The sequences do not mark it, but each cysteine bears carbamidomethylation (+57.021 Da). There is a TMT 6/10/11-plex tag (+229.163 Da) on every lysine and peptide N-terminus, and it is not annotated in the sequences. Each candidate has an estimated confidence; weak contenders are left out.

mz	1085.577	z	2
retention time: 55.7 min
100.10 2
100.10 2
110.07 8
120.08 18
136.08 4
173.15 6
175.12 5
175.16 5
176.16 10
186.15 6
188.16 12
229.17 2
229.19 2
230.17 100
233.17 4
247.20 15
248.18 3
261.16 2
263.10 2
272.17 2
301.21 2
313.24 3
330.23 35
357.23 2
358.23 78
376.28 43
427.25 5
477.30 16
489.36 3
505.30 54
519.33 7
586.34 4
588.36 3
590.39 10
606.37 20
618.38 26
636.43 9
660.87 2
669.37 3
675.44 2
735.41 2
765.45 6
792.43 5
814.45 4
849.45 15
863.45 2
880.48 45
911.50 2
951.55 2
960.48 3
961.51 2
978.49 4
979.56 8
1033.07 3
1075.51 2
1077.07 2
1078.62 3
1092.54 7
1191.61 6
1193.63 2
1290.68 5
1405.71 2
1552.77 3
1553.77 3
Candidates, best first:
  QFIFDVVNEGGESE(+14.02)K 90%
PTMs: methylation on E14
Molecular formula: C92[13C]8H154N20[15N]2O31
Cleavages seen: 14 of 14
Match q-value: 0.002
Protein: Ryanodine receptor 1 (Ryr1, E9PZQ0)
Residues: 4219-4233
Observed mass: 2169.139 Da
Order taken from the database: none
Fragment ions:
m/z 376.28: y1
m/z 519.33: y2
m/z 606.37: y3
m/z 735.41: y4
m/z 792.43: y5
m/z 849.45: y6
m/z 978.49: y7
m/z 1092.54: y8
m/z 1191.61: y9
m/z 1290.68: y10
m/z 1405.71: y11
m/z 1552.77: y12
m/z 358.23: b1
m/z 505.30: b2
m/z 618.38: b3
m/z 765.45: b4
m/z 880.48: b5
m/z 1078.62: b7
m/z 588.36: y3-H2O
m/z 960.48: y7-H2O
m/z 1075.51: y8-NH3
m/z 863.45: b5-NH3
m/z 330.23: a1
m/z 477.30: a2
m/z 590.39: a3
m/z 1077.07: parent-NH3++
m/z 233.17: internal FI-CO
m/z 261.16: internal FI
m/z 263.10: internal FD
m/z 120.08: immonium F
m/z 230.17: tag ion
m/z 1553.77: y12 iso1

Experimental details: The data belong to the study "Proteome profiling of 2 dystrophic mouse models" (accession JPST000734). Organism of origin: Mus musculus. Sample details: strain: C57BL/6 background; material: tibialis anterior muscle; health: mixed: healthy and Duchenne muscular dystrophy models; multiplexed genotypes: wild type, mdx, mdx52 (3 mice each); fraction: IEF fraction 29. The proteins underwent trypsin digestion. These are HCD spectra acquired on Q Exactive.